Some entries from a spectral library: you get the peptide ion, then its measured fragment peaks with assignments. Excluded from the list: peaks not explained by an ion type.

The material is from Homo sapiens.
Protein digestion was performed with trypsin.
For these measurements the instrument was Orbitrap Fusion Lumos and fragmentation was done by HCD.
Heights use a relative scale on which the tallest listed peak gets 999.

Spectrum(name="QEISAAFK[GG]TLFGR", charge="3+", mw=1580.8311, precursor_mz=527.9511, ions=[(175.118,116,"y1"),(187.144,220,"internal TL-CO"),(215.140,183,"internal TL"),(230.114,89,"a2"),(232.141,140,"y2"),(379.209,444,"y3"),(418.245,168,"y6++"),(482.774,101,"y7-H2O++"),(491.775,140,"y7++"),(492.290,304,"y4"),(582.289,192,"b6-H2O"),(583.281,191,"b6-NH3"),(593.342,999,"y5"),(835.482,232,"y6"),(982.543,128,"y7")])
Match confidence: confident, 99%

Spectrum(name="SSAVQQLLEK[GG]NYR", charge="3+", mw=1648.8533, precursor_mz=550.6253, ions=[(136.075,420,"imm. Y"),(147.076,308,"a2"),(157.061,164,"b2-H2O"),(175.070,325,"b2"),(175.119,283,"y1"),(228.098,363,"b3-H2O"),(228.135,211,"internal VQ"),(257.125,224,"internal QQ"),(338.185,195,"y2"),(452.224,282,"y3"),(580.322,173,"y8-H2O++"),(644.343,564,"y9-H2O++"),(694.364,534,"y4"),(823.410,999,"y5"),(936.488,943,"y6"),(1049.576,479,"y7"),(1177.624,340,"y8")])
Match confidence: confident, 99%